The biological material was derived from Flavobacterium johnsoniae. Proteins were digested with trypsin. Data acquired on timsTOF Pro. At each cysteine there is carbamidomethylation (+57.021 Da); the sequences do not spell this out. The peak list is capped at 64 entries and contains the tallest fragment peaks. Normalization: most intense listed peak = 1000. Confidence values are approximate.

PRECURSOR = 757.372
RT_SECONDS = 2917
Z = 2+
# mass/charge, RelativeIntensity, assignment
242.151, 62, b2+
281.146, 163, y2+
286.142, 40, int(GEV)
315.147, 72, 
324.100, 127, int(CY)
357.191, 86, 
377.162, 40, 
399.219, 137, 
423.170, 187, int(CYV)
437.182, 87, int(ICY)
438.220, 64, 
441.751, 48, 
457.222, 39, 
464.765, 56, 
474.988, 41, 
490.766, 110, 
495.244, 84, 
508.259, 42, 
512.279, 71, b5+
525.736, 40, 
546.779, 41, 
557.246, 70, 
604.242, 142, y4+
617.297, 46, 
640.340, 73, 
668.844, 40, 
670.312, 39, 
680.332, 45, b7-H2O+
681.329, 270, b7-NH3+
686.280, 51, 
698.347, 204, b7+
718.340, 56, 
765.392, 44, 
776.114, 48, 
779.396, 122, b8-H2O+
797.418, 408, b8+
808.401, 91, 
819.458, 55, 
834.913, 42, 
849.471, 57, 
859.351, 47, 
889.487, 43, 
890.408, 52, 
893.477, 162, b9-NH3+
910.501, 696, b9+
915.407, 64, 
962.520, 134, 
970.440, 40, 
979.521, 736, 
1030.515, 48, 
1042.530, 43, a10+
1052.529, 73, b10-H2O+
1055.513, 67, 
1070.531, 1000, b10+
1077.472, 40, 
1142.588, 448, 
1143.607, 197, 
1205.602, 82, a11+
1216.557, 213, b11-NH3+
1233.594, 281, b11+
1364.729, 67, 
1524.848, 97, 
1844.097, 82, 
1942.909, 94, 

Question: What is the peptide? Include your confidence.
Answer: QLNVGGEVICYVY [99%]

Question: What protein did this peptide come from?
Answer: Small ribosomal subunit protein uS8 (rpsH, A5FN07), residues 120 to 132.